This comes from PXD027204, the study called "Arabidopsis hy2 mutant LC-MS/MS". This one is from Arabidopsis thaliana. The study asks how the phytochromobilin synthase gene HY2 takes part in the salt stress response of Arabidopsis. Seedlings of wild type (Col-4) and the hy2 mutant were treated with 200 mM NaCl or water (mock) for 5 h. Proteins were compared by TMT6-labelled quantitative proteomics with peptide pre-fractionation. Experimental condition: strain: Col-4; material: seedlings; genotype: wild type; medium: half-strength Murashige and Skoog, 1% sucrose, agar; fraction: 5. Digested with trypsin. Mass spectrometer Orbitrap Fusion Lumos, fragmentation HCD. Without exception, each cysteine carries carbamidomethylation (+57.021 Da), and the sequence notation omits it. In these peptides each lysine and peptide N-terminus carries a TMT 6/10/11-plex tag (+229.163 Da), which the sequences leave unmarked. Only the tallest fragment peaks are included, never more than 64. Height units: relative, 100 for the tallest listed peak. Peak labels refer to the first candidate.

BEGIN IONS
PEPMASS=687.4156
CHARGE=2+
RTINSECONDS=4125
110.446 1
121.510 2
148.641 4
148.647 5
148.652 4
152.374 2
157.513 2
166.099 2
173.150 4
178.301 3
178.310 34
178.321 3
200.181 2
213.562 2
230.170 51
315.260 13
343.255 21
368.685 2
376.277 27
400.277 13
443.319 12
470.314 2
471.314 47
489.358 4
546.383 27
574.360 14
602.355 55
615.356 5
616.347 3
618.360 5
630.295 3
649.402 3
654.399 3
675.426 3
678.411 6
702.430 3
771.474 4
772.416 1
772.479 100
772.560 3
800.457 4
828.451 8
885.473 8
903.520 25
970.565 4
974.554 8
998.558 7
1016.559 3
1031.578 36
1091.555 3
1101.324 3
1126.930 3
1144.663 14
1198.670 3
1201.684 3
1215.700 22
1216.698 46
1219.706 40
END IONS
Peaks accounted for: 376.28: y1 +K, 489.36: y2 +L, 546.38: y3 +G, 675.43: y4 +E, 772.48: y5 +P, 903.52: y6 +M, 974.55: y7 +A, 1031.58: y8 +G, 343.26: b1 +L, 400.28: b2 +G, 471.31: b3 +A, 602.36: b4 +M, 828.45: b6 +PE, 885.47: b7 +G, 998.56: b8 +L, 315.26: a1, 443.32: a3, 574.36: a4, 800.46: a6, 970.57: a8, 678.41: prec-H2O^2, 230.17: intact tag
Assignment: LGAMPEGLK 99%
Modifications: only the fixed ones | Precursor mass error: +0.9 ppm | Share of listed intensity explained: 67% | Precursor neutral mass: 1372.817 Da | Residues the ladder does not order: none